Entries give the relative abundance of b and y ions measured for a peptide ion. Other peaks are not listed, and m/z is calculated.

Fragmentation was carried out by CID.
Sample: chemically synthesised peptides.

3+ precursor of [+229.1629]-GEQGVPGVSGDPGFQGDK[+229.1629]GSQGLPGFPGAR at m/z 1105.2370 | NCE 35
400.230 1 y4
544.293 2 b3
601.314 4 b4
700.383 9 b5
701.373 9 y7
750.928 15 y13++
836.952 2 y15++
871.478 1 y9
953.525 2 b8
1051.553 100 y19++
1143.591 1 y12
1181.093 2 y22++
1212.606 39 b11
1250.627 1 b22++
1307.169 15 b23++
1457.740 2 b26++
1500.848 2 y13
1813.855 3 b17

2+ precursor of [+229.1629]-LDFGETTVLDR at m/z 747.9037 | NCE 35
290.146 1 y2
343.254 16 b1
403.230 3 y3
458.281 91 b2
502.298 4 y4
603.346 4 y5
605.350 12 b3
662.371 10 b4
704.394 28 y6
791.414 32 b5
833.436 4 y7
890.458 18 y8
892.461 8 b6
993.509 15 b7
1037.526 100 y9
1092.578 18 b8
1152.553 33 y10
1205.661 11 b9
1320.688 71 b10

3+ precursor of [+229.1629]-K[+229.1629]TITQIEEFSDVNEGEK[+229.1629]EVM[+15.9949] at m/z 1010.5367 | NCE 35
344.742 1 b2++
376.215 1 y4++
401.284 1 b3++
451.807 4 b4++
515.837 12 b5++
572.379 21 b6++
587.428 6 b1
636.900 25 b7++
640.324 1 y9++
688.476 4 b2
701.421 84 b8++
741.353 3 y11++
751.422 14 y4
774.956 59 b9++
801.560 5 b3
814.887 4 y12++
818.472 23 b10++
875.985 100 b11++
879.409 26 y13++
880.465 12 y5
902.608 6 b4
925.519 51 b12++
937.486 39 y6
943.930 4 y14++
982.541 21 b13++
1030.666 8 b5
1047.062 44 b14++
1066.529 15 y7
1075.573 15 b15++
1115.025 3 y17++
1140.094 35 b16++
1143.750 9 b6
1180.572 43 y8
1272.793 9 b7
1279.640 14 y9
1318.723 25 b17++
1383.244 35 b18++
1394.667 11 y10
1401.835 10 b8
1432.778 14 b19++
1481.699 12 y11
1548.904 5 b9
1628.768 4 y12
1635.936 3 b10
1750.963 3 b11
1757.810 3 y13
1850.031 3 b12
1886.853 1 y14

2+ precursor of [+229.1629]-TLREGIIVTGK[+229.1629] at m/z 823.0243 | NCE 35
331.218 17 b1
376.276 28 y1
430.294 3 y6++
433.297 50 y2
444.302 14 b2
506.821 6 b7++
534.345 86 y3
556.355 6 b8++
600.403 31 b3
601.377 25 y9++
606.879 6 b9++
633.413 64 y4
635.390 11 b10++
657.919 25 y10++
729.446 42 b4
746.497 100 y5
786.467 11 b5
859.581 11 y6
899.551 19 b6
916.603 64 y7
1012.635 31 b7
1045.646 42 y8
1111.704 47 b8
1201.747 6 y9
1212.751 19 b9
1269.773 19 b10
1314.831 6 y10

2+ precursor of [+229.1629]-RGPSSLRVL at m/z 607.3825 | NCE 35
231.170 4 y2
357.708 2 b5++
386.271 37 b1
387.271 10 y3
414.751 3 y8++
443.293 5 b2
492.301 100 b7++
500.355 5 y4
541.835 90 b8++
587.388 9 y5
627.378 1 b4
674.420 1 y6
714.410 1 b5
771.472 14 y7
827.494 7 b6
828.494 92 y8

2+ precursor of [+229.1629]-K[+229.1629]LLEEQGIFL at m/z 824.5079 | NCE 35
279.170 1 y2
536.344 6 b5++
587.428 2 b1
600.374 15 b6++
628.884 81 b7++
685.426 100 b8++
700.512 1 b2
758.961 49 b9++
813.596 2 b3
942.639 4 b4
1071.681 4 b5
1199.740 2 b6
1256.761 2 b7
1369.846 3 b8

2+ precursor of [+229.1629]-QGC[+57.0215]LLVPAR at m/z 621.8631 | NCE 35
175.119 3 y1
246.156 1 y2
343.209 32 y3
358.229 19 b1
415.250 6 b2
442.277 14 y4
443.252 4 y8++
555.361 12 y5
575.281 16 b3
668.445 9 y6
688.365 27 b4
801.449 65 b5
828.476 7 y7
885.497 50 y8
900.517 100 b6
997.570 4 b7
1068.607 19 b8

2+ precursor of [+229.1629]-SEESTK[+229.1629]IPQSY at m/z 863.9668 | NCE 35
317.202 2 b1
446.245 9 b2
494.225 26 y4
560.816 53 b6++
575.287 14 b3
607.309 6 y5
617.358 100 b7++
662.319 4 b4
665.885 6 b8++
729.914 60 b9++
763.367 6 b5
773.430 42 b10++
964.567 7 y6
1065.614 4 y7
1120.625 33 b6
1152.646 13 y8
1233.709 80 b7
1281.689 7 y9
1410.731 3 y10